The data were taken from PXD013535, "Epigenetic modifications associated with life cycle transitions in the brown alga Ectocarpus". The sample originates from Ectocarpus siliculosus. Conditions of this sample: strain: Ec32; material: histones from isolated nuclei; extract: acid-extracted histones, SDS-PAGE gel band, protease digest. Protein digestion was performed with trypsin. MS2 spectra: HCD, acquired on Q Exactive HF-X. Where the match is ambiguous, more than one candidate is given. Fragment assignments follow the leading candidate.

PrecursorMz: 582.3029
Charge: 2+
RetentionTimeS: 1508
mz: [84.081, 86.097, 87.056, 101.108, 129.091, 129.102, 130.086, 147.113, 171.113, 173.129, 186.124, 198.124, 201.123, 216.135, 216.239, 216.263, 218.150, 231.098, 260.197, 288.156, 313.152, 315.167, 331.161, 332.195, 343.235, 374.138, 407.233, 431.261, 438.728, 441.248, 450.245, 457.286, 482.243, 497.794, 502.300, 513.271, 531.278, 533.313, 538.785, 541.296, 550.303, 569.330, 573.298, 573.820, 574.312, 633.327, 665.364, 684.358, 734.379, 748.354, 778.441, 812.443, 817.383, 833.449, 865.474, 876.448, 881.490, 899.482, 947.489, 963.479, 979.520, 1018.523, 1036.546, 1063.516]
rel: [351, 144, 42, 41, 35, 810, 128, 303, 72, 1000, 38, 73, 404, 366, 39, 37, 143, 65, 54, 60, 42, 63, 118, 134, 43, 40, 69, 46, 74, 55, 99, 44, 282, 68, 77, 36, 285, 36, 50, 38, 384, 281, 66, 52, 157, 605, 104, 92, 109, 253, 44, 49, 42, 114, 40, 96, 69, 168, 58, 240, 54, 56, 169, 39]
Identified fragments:
m/z 173.13: a2
m/z 129.10: y1-H2O
m/z 633.33: y5
m/z 201.12: b2
m/z 550.30: precursor-CH4SO 2+
m/z 216.14: internal SK
m/z 84.08: immonium K-NH3
m/z 147.11: y1
m/z 531.28: b5
m/z 482.24: y8 2+
m/z 569.33: y5-CH4SO
m/z 748.35: y6
m/z 963.48: y8
m/z 899.48: y8-CH4SO
m/z 86.10: immonium L/I
m/z 130.09: y1-NH3
m/z 331.16: internal SKD
m/z 450.25: y8-CH4SO 2+
m/z 876.45: y7
m/z 684.36: y6-CH4SO
m/z 438.73: y7 2+
m/z 198.12: internal SK-H2O
m/z 407.23: y3
m/z 573.30: precursor-H2O 2+
m/z 288.16: b3
m/z 260.20: y2
m/z 538.79: y9 2+
m/z 343.24: y3-CH4SO
m/z 313.15: internal SKD-H2O
m/z 101.11: immonium K
m/z 374.14: internal PEM(+15.99)
m/z 513.27: b5-H2O
Match: SLSKDPEM(+15.99)LK (confidence 99%)
Mods: oxidation on M8; Molecular formula: C49H86N12O18S; Monoisotopic mass: 1162.5904 Da; Error: +0.7 ppm; Share of listed intensity explained: 76%; Source protein: NAD(P)-binding domain-containing protein (Esi_0120_0054, D7FIH3); Residues: 890-899; Order not fixed by the main ion series: P6-E7
Probably co-isolated: KGNSLYAVNAK (2+), giving b2 186.12, y2 218.15, y3 332.20, y4 431.26, y5 502.30, y6 665.36, b7 734.38, y7 778.44, b8 833.45, y8 865.47, b9 947.49, y9 979.52, y10 1036.55